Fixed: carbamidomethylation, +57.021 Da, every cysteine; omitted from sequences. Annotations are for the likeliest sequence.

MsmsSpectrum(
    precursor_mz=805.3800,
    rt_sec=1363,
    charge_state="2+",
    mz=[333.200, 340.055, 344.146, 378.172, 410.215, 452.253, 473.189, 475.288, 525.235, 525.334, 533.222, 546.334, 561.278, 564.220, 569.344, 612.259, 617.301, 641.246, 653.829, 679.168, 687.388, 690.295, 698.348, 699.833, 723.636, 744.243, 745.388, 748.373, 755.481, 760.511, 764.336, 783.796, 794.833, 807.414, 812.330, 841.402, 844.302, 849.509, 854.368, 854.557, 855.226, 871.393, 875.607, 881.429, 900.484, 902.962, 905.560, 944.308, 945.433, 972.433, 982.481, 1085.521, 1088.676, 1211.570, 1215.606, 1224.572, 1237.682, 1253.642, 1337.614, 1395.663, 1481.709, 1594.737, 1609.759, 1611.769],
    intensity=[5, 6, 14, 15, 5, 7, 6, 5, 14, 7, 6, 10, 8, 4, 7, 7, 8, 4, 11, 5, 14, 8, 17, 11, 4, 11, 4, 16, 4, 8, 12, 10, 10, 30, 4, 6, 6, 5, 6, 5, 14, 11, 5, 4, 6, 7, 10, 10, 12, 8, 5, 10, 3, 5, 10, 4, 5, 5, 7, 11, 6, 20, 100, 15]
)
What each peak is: 378.172 [b3] | 525.235 [b4] | 854.368 [y8-NH3] | 871.393 [y8] | 972.433 [y9] | 1085.521 [y10] | 1395.663 [y12] | 1609.759 [precursor]
Interpretation: DVYFLTGTDEHGQK
Posterior probability: 90%
Molecular formula: C71H104N18O25
Theoretical neutral mass: 1608.7420 Da
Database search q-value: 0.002
Residues the ladder does not order: D1-V2, G7-K14

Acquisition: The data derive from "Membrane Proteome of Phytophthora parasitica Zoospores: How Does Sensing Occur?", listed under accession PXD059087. Derived from Phytophthora nicotianae. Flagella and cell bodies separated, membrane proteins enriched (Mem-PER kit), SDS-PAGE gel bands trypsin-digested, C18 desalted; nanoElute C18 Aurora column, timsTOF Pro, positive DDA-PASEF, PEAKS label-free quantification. Experimental condition: material: zoospore flagella membrane fraction; time: zoospore stage; medium: V8 liquid medium, then 2% water agar for 7 days, zoospores released in water; extract: membrane-enriched (Mem-PER), SDS-PAGE gel band in-gel tryptic digest. The digestion used trypsin. Instrument for these spectra: timsTOF Pro.